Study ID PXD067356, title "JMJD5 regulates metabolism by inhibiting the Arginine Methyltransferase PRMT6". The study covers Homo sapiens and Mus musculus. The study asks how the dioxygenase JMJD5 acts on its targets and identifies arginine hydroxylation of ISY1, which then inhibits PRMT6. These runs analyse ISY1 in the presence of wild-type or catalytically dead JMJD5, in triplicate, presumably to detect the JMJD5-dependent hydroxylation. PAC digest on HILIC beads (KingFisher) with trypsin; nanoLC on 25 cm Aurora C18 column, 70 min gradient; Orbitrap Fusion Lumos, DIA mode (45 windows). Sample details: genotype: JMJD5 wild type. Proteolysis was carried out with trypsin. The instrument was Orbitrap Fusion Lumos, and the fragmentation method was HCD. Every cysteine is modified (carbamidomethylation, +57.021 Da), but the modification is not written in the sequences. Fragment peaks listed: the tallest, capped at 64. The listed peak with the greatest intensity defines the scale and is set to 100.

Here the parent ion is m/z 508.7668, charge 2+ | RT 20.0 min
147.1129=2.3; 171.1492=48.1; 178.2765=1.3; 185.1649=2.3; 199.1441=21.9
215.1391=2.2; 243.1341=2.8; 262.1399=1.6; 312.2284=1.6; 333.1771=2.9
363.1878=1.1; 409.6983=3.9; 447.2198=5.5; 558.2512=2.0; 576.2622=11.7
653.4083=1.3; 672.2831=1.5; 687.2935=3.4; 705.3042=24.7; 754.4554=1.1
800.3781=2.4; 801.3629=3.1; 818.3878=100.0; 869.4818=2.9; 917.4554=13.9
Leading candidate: VVLEENGEK
Confidence: near certain, 99%
Competing matches: none close
Modifications: none; Elemental formula: C43H73N11O17; Explained intensity: 95%; Backbone bonds with an ion: 7 of 8; From protein: Spindle assembly abnormal protein 6 homolog (SASS6, Q6UVJ0)
Ion assignments:
147.1129: y1
171.1492: a2
199.1441: b2
215.1391: internal LE-CO
243.1341: internal LE
312.2284: b3
333.1771: y3
409.6983: y7(2+)
447.2198: y4
558.2512: y5-H2O
576.2622: y5
687.2935: y6-H2O
705.3042: y6
800.3781: y7-H2O
801.3629: y7-NH3
818.3878: y7
917.4554: y8
Probable co-eluting peptide: AALRQITDK, charge 2, m/z 508.30; its peaks: y2 262.1399, y3 363.1878, b6 653.4083, b7 754.4554, b8 869.4818